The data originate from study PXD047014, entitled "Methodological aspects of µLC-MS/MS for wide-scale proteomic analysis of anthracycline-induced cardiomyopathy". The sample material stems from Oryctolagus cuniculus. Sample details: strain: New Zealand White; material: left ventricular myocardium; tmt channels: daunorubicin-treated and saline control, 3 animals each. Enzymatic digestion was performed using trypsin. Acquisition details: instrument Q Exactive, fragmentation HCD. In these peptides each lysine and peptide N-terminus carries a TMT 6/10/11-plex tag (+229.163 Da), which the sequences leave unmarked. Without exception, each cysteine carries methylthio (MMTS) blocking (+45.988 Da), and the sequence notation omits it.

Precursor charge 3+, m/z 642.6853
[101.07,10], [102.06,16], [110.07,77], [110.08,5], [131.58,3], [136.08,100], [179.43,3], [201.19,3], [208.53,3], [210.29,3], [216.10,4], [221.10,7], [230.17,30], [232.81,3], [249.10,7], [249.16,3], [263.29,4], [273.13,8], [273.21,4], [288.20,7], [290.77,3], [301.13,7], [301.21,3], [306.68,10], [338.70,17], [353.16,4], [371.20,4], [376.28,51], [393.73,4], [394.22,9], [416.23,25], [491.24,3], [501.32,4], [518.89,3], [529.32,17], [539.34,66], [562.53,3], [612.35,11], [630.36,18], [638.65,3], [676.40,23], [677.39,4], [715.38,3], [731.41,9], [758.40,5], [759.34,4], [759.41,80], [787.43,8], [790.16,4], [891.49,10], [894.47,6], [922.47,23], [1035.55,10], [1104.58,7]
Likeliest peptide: ADLTEYLSQHYK
Est. probability: 0.99
Molecular formula: C82[13C]8H138N18[15N]2O26
Error: +2.1 ppm
Share of listed intensity explained: 86%
Backbone bonds with an ion: 10 of 11
Protein: Cytochrome b-c1 complex subunit 1, mitochondrial (UQCRC1, A0A5F9DIE5)
Protein positions: 214-225
Taxon: Oryctolagus cuniculus
Neutral mass: 1925.034 Da
Order not fixed by the main ion series: S8-Q9
Peak assignments: 101.07 imm. Q; 102.06 imm. E; 110.07 imm. H; 136.08 imm. Y; 216.10 internal SQ; 230.17 intact tag; 273.13 internal HY-CO; 273.21 a1; 301.13 internal HY; 301.21 b1; 338.70 y3++; 353.16 internal SQH; 376.28 y1; 394.22 y4-NH3++; 416.23 b2; 501.32 a3; 529.32 b3; 539.34 y2; 612.35 b4-H2O; 630.36 b4; 676.40 y3; 731.41 a5; 759.41 b5; 787.43 y4-NH3; 891.49 y5; 894.47 a6; 922.47 b6; 1035.55 b7; 1104.58 b8-H2O